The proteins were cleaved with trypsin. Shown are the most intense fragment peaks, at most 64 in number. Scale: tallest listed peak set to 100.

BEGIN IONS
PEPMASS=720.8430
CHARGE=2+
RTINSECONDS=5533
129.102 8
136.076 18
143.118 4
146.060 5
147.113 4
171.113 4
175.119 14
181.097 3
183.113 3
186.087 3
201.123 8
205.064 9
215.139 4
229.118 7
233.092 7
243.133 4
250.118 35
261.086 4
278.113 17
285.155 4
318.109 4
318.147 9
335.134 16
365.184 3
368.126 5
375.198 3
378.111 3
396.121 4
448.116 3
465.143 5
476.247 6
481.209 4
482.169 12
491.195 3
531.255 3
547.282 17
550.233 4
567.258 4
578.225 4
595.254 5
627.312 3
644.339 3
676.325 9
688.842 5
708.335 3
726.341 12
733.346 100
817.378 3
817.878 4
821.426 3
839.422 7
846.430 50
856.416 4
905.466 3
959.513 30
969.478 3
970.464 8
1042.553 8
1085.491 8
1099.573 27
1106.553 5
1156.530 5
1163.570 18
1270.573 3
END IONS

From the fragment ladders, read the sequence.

The precursor ion at m/z 720.8430 carries charge 2+, so its neutral mass is 1439.671 Da.

The y-ion series, read from the C-terminus, with a start of 19.018 (water plus a proton):
y1 175.119: +156.101 = R
y3 375.198: +200.079 = a gap consistent with A + E
y4 476.247: +101.049 = T
y5 547.282: +71.035 = A
y6 676.325: +129.043 = E
y7 733.346: +57.021 = G
y8 846.430: +113.084 = L/I
y9 959.513: +113.083 = L/I
y10 1106.553: +147.040 = M(+15.99)
y11 1163.570: +57.017 = G
Last y ion to MH+: 277.11 = a gap consistent with N + Y

b ladder from the N-terminus, baseline proton = 1.007:
b2 278.113: +277.106 = a gap consistent with N + Y
b3 335.134: +57.021 = G
b4 482.169: +147.035 = M(+15.99)
b5 595.254: +113.085 = L/I
b6 708.335: +113.081 = L/I

That gives <277.106>GM(ox)LLGEAT<200.079>R; these steps do not settle the rest. L stands for leucine or isoleucine, which have the same mass.

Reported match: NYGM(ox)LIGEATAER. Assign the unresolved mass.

277.106 = NY (calculated 277.106)
200.079 = AE (calculated 200.080)
Peptide mass: 1439.671 Da (calculated).

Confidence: confident
Fragment assignments:
136.076 Imm-Y
143.118 internal IG-CO
171.113 internal IG
175.119 y1
205.064 internal GM(ox)
250.118 a2
261.086 b2-NH3
278.113 b2
318.109 b3-NH3
318.147 internal GM(ox)L
335.134 b3
368.126 internal YGM(ox)
375.198 y3
465.143 b4-NH3
476.247 y4
481.209 internal YGM(ox)L
482.169 b4
531.255 b5-CH4SO
547.282 y5
567.258 a5
578.225 b5-NH3
595.254 b5
644.339 b6-CH4SO
676.325 y6
688.842 parent-CH4SO(2+)
708.335 b6
733.346 y7
846.430 y8
959.513 y9
1042.553 y10-CH4SO
1099.573 y11-CH4SO
1106.553 y10
1163.570 y11